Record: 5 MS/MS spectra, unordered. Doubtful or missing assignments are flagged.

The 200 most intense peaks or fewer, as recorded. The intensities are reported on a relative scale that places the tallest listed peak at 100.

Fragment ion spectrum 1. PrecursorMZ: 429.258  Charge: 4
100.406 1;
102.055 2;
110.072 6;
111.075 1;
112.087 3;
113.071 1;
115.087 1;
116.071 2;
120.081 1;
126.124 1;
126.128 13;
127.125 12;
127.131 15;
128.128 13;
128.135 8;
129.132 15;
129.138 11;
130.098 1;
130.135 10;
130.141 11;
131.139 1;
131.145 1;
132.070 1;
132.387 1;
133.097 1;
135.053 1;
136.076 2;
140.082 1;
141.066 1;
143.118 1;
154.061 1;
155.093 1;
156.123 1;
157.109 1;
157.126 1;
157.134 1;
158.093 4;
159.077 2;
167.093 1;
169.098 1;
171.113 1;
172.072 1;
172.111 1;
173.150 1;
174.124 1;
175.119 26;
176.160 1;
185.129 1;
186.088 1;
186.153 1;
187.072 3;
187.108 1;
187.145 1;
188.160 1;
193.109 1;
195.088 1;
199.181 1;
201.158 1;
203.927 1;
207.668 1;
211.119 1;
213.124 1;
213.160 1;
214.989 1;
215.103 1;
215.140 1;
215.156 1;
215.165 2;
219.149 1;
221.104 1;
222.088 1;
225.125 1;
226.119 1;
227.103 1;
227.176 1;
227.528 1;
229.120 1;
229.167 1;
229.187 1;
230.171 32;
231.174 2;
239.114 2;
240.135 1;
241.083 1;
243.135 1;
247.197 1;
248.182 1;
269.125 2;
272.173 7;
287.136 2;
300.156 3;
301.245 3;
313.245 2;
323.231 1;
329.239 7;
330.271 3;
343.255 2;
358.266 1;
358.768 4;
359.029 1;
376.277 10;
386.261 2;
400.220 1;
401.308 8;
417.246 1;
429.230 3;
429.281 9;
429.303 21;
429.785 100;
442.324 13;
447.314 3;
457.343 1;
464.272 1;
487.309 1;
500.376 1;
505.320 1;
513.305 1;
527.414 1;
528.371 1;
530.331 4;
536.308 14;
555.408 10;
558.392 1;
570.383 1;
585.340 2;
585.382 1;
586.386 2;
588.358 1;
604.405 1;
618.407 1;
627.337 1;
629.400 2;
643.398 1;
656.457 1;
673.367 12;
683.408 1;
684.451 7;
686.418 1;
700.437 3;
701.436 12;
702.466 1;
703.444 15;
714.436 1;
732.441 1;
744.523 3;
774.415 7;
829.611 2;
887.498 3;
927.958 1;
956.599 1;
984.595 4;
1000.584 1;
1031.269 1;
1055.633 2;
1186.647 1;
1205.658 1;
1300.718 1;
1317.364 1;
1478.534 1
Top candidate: (tmt)-KAVDALLTHC(cam)K(tmt)
Confidence: uncertain, 50%
Alternative assignments: K(tmt)AVDALLTHC(cam)K(tmt) (uncertain, 50%)
Same sequence; the site is what is uncertain.
Labelled peaks, assuming the first:
- 110.072: Imm-H
- 111.075: Imm-H M+1
- 126.124: reporter ion
- 126.128: reporter ion
- 127.125: reporter ion
- 127.131: reporter ion
- 128.128: reporter ion
- 128.135: reporter ion
- 129.132: reporter ion
- 129.138: reporter ion
- 130.135: reporter ion
- 130.141: reporter ion
- 131.139: reporter ion
- 131.145: reporter ion
- 215.156: b2²⁺
- 225.125: y3³⁺
- 230.171: cleaved tag
- 231.174: cleaved tag M+1
- 300.156: internal DAL
- 330.271: a1
- 358.266: b1
- 376.277: y1
- 401.308: a2
- 500.376: a3
- 528.371: b3
- 536.308: y2
- 643.398: b4
- 673.367: y3
- 714.436: b5
- 774.415: y4
- 887.498: y5
- 1000.584: y6
- 1186.647: y8

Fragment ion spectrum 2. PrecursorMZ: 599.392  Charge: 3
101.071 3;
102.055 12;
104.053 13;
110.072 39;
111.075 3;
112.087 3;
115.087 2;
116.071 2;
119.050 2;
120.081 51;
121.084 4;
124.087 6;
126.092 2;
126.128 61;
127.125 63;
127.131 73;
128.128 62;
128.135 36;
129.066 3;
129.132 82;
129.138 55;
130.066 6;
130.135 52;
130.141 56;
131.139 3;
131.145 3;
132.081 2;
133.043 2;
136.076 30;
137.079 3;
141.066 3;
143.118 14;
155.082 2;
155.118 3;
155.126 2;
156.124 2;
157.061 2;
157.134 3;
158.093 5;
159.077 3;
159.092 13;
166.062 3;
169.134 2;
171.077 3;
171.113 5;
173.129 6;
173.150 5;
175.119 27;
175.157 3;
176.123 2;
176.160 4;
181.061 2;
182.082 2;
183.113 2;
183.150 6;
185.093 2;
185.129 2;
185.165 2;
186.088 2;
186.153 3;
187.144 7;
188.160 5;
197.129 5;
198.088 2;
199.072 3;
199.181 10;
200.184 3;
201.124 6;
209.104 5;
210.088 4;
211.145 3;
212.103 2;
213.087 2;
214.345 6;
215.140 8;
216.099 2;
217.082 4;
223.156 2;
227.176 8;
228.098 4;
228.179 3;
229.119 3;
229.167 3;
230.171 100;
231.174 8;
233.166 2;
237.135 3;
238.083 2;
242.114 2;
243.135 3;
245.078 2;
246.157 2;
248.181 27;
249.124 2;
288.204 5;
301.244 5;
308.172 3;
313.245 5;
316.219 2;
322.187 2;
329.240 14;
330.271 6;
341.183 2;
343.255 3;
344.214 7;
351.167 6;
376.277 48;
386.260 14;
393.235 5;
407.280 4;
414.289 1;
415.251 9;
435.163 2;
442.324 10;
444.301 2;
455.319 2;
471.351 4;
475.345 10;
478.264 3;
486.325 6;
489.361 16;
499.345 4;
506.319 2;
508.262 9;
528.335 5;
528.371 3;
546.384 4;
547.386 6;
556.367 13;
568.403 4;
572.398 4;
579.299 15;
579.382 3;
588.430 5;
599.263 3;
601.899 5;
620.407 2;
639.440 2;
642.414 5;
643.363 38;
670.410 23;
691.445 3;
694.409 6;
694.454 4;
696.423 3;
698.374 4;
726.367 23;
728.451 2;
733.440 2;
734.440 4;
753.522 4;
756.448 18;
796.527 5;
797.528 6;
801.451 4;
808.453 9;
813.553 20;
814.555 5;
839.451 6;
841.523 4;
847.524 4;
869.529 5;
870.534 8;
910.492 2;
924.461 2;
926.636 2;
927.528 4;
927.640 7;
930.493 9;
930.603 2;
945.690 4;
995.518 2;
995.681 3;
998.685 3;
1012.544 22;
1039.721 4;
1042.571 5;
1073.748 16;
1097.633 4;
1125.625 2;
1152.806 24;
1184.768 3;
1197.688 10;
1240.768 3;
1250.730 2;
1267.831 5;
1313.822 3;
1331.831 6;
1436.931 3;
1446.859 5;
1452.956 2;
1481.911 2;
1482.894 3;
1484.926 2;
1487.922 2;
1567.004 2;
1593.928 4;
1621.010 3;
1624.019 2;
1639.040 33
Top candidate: (tmt)-NALDLLLPK(tmt)LAR selected as M+1
Confidence: secure, 99%
Labelled peaks:
- 112.087: Imm-R-NH3
- 126.128: reporter ion
- 127.125: reporter ion
- 127.131: reporter ion
- 128.128: reporter ion
- 128.135: reporter ion
- 129.132: reporter ion
- 129.138: reporter ion
- 130.135: reporter ion
- 130.141: reporter ion
- 131.139: reporter ion
- 131.145: reporter ion
- 158.093: y1-NH3
- 175.119: y1
- 176.123: y1 M+1
- 230.171: cleaved tag
- 231.174: cleaved tag M+1
- 246.157: y2
- 316.219: a1
- 344.214: b1
- 407.280: y5²⁺
- 415.251: b2
- 528.335: b3
- 643.363: b4
- 728.451: a5
- 756.448: b5
- 796.527: y5-NH3
- 797.528: y5-NH3 M+1
- 813.553: y5
- 814.555: y5 M+1
- 869.529: b6
- 870.534: b6 M+1
- 926.636: y6
- 927.640: y6 M+1
- 1039.721: y7
- 1152.806: y8
- 1267.831: y9
- 1436.931: b9

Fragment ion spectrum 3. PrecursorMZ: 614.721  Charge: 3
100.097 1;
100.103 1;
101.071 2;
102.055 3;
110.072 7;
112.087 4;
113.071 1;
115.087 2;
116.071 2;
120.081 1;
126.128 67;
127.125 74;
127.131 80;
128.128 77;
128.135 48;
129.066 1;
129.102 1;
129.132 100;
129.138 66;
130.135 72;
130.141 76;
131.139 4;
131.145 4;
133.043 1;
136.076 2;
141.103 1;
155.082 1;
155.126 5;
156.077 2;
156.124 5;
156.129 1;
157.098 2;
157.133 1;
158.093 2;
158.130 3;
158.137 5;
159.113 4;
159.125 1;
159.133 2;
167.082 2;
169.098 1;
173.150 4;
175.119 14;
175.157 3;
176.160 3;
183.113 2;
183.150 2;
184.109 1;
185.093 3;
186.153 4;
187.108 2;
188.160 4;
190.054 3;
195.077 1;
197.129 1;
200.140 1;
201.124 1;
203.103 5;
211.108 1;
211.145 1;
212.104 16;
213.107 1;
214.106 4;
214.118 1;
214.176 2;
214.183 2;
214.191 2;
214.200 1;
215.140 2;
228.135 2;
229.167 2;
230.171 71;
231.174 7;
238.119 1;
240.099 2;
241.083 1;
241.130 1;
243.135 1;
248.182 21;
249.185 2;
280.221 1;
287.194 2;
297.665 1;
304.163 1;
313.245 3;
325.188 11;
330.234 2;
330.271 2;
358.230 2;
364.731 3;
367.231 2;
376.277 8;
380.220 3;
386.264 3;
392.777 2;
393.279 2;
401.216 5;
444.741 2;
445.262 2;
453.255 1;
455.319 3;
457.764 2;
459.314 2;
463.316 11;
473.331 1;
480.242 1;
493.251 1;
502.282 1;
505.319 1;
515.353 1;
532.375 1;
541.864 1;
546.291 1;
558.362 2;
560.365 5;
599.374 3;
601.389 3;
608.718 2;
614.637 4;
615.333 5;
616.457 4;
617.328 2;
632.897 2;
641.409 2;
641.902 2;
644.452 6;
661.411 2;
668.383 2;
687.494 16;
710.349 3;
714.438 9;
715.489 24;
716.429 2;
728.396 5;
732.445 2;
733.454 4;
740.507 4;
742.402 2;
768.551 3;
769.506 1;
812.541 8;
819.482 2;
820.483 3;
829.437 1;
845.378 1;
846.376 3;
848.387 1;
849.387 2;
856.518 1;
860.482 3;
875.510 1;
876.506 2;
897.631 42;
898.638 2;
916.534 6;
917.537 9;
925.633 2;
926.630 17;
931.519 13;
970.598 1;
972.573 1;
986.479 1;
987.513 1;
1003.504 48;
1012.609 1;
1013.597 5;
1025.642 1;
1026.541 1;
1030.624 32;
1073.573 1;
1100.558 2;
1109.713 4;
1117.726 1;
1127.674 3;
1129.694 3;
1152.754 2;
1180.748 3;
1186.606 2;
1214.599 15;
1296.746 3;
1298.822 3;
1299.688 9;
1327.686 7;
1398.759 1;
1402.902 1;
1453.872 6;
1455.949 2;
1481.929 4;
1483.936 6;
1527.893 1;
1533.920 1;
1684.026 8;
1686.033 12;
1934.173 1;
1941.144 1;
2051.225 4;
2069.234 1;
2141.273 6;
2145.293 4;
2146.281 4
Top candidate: (tmt)-GK(tmt)APLPSATK(tmt)PS selected as M+1
Confidence: secure, 99%
Labelled peaks:
- 126.128: reporter ion
- 127.125: reporter ion
- 127.131: reporter ion
- 128.128: reporter ion
- 128.135: reporter ion
- 129.132: reporter ion
- 129.138: reporter ion
- 130.135: reporter ion
- 130.141: reporter ion
- 131.139: reporter ion
- 131.145: reporter ion
- 185.093: y2-H2O
- 203.103: y2
- 230.171: cleaved tag
- 231.174: cleaved tag M+1
- 287.194: b1
- 463.316: b5²⁺
- 560.365: y3
- 608.718: p-NH3³⁺
- 616.457: a2
- 641.409: b9²⁺
- 644.452: b2
- 661.411: y4
- 687.494: a3
- 714.438: y5-H2O
- 715.489: b3
- 732.445: y5
- 733.454: y5 M+1
- 812.541: b4
- 819.482: y6
- 820.483: y6 M+1
- 897.631: a5
- 898.638: a5 M+1
- 916.534: y7
- 917.537: y7 M+1
- 925.633: b5
- 926.630: b5 M+1
- 1109.713: b7
- 1152.754: a8
- 1180.748: b8

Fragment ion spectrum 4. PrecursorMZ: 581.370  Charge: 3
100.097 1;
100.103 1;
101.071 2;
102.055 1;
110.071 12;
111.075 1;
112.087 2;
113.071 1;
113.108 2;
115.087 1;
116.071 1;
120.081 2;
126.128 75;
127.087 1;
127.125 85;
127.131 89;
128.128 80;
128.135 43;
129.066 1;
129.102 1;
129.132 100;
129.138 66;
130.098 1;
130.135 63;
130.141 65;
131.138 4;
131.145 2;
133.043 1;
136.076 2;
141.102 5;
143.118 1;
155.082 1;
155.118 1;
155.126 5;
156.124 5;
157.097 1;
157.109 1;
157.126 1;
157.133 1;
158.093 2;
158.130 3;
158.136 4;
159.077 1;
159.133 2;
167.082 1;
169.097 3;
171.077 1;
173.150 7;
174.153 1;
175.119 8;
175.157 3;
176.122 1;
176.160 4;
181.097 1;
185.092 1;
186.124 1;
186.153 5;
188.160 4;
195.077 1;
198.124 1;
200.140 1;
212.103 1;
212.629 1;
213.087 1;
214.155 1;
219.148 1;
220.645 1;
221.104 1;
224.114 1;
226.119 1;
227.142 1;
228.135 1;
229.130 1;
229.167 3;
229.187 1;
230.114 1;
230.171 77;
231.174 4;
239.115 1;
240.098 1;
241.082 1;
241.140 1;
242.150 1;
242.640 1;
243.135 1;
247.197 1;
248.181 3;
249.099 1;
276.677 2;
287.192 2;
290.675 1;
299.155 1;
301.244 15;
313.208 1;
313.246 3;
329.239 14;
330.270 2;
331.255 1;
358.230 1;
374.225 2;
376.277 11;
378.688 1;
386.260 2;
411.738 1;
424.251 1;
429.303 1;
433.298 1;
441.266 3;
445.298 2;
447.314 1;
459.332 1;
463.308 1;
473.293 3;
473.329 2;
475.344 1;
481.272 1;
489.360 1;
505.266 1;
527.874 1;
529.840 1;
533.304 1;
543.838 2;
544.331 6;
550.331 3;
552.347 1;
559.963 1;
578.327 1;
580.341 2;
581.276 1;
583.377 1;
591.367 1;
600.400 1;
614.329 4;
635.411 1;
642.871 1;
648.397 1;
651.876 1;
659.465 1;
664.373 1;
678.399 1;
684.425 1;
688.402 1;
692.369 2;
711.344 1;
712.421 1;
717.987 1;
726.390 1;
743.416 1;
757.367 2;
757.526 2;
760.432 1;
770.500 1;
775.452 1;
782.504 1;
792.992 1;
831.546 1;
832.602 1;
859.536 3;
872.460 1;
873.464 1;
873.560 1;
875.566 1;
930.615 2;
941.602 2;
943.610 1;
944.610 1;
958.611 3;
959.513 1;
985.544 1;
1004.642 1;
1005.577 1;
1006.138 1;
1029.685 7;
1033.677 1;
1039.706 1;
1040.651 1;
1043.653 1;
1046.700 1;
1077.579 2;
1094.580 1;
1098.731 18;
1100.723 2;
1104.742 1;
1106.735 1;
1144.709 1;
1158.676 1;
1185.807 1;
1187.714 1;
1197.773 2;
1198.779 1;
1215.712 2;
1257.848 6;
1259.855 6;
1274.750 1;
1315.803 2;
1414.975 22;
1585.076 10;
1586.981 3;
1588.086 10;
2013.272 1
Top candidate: (tmt)-GSVAPAPGAK(tmt)AK(tmt) selected as M+1
Confidence: probable, 90%
Labelled peaks:
- 126.128: reporter ion
- 127.125: reporter ion
- 127.131: reporter ion
- 128.128: reporter ion
- 128.135: reporter ion
- 129.132: reporter ion
- 129.138: reporter ion
- 130.135: reporter ion
- 130.141: reporter ion
- 131.138: reporter ion
- 131.145: reporter ion
- 230.171: cleaved tag
- 231.174: cleaved tag M+1
- 287.192: b1
- 374.225: b2
- 376.277: y1
- 429.303: y2-H2O
- 445.298: a3
- 447.314: y2
- 473.293: b3
- 544.331: b4
- 684.425: a6
- 712.421: b6
- 1029.685: y6
- 1100.723: y7
- 1197.773: y8
- 1198.779: y8 M+1

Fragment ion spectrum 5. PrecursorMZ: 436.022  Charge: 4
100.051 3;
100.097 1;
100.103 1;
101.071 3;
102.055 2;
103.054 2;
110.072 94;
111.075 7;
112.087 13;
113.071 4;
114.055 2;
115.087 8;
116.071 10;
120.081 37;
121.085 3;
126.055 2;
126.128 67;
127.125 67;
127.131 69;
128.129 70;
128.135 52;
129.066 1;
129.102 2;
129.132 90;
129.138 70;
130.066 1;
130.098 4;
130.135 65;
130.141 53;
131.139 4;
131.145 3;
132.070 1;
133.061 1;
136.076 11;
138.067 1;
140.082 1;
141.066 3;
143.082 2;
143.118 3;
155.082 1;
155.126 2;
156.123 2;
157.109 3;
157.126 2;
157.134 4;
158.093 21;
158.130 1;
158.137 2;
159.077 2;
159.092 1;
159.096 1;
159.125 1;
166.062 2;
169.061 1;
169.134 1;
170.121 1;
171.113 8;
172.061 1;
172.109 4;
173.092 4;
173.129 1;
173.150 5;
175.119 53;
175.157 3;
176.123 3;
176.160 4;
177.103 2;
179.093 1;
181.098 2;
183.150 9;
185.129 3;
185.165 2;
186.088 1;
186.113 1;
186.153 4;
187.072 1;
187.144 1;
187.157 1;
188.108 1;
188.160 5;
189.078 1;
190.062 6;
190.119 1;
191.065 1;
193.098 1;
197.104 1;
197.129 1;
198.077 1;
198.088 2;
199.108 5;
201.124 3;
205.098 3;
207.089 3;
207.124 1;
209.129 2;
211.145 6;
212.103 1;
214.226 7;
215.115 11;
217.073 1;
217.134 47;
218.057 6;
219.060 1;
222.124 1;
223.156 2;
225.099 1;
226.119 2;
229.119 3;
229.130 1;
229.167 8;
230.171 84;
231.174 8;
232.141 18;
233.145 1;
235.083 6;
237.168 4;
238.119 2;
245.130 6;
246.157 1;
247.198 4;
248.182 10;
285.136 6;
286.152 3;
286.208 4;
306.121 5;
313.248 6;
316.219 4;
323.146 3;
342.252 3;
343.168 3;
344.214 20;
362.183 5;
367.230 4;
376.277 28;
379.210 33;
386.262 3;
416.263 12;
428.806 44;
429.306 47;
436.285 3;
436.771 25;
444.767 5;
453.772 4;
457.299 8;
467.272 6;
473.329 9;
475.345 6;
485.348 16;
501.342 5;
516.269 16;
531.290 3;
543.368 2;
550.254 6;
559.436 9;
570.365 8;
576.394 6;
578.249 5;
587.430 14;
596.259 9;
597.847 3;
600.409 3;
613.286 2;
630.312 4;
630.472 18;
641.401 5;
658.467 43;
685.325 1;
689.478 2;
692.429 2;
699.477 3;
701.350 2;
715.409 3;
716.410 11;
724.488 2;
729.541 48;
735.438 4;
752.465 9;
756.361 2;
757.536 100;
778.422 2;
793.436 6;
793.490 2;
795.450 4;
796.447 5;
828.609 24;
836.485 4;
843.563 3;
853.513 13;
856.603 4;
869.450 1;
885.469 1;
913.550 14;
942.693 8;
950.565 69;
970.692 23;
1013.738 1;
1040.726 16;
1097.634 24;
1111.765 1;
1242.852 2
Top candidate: (tmt)-K(tmt)AVVLAANHFGR
Confidence: secure, 99%
Labelled peaks:
- 110.072: Imm-H
- 111.075: Imm-H M+1
- 112.087: Imm-R-NH3
- 115.087: internal AA-CO
- 120.081: Imm-F
- 121.085: Imm-F M+1
- 126.128: reporter ion
- 127.125: reporter ion
- 127.131: reporter ion
- 128.129: reporter ion
- 128.135: reporter ion
- 129.132: reporter ion
- 129.138: reporter ion
- 130.135: reporter ion
- 130.141: reporter ion
- 131.139: reporter ion
- 131.145: reporter ion
- 143.082: internal AA
- 143.118: internal AV-CO
- 157.109: y1-H2O
- 157.134: internal LA-CO
- 158.093: y1-NH3
- 171.113: internal AV
- 175.119: y1
- 176.123: y1 M+1
- 177.103: internal FG-CO
- 185.129: internal LA
- 186.088: internal AN
- 205.098: internal FG
- 215.115: y2-NH3
- 230.171: cleaved tag
- 231.174: cleaved tag M+1
- 232.141: y2
- 233.145: y2 M+1
- 285.136: internal HF
- 323.146: internal ANH
- 362.183: y3-NH3
- 379.210: y3
- 428.806: b4²⁺
- 429.306: b4²⁺ M+1
- 485.348: b5²⁺
- 516.269: y4
- 559.436: a1
- 587.430: b1
- 613.286: y5-NH3
- 630.312: y5
- 630.472: a2
- 658.467: b2
- 701.350: y6
- 729.541: a3
- 757.536: b3
- 828.609: a4
- 856.603: b4
- 885.469: y8
- 1040.726: b6
- 1111.765: b7

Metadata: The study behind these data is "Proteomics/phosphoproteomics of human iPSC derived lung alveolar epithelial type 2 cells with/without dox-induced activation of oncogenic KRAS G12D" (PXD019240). The sample was prepared from Homo sapiens. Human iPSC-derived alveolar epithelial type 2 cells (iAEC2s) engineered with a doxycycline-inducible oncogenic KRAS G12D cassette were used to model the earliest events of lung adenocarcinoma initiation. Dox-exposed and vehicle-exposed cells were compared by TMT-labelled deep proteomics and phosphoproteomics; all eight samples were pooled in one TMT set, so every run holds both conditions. Proteolytic enzyme: trypsin. What were the spectra measured on? Q Exactive HF-X. Fragments with a clear isotope pattern were recalculated as singly charged ions.